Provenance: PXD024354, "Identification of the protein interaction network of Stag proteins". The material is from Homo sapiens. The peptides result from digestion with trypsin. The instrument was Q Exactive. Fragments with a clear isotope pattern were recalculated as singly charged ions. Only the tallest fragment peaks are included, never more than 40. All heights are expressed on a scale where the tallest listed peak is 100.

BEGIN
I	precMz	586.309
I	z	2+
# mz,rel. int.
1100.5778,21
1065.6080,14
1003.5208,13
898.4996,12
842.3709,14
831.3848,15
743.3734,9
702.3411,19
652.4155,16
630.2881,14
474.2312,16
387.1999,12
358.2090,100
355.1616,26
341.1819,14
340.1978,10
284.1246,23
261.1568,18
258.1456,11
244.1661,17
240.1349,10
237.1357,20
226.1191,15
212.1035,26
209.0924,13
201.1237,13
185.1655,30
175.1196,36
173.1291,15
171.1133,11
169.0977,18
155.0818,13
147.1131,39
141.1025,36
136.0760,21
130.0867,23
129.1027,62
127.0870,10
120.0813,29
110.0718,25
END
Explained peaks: 120.0813 imm F | 127.0870 PG-28 internal | 129.1027 y1-18 | 130.0867 y1-17 | 141.1025 a2 | 147.1131 y1 | 155.0818 PG internal | 169.0977 b2 | 212.1035 PN internal | 226.1191 b3 | 261.1568 y2 | 284.1246 PGE internal | 340.1978 y3-18 | 341.1819 y3-17 | 355.1616 b4 | 358.2090 y3 | 630.2881 PGEAQF internal | 1003.5208 y9 | 1100.5778 y10
Top candidate: APGEAQFIPNK
Match confidence: 99%
Chemical formula: C53H82N14O16; Calculated mass: 1170.6033 Da; Intensity explained: 59%; Bonds covered: 7 of 10; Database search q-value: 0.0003; Protein match: Transformation/transcription domain-associated protein (TRRAP, Q9Y4A5); Measured neutral mass: 1170.603 Da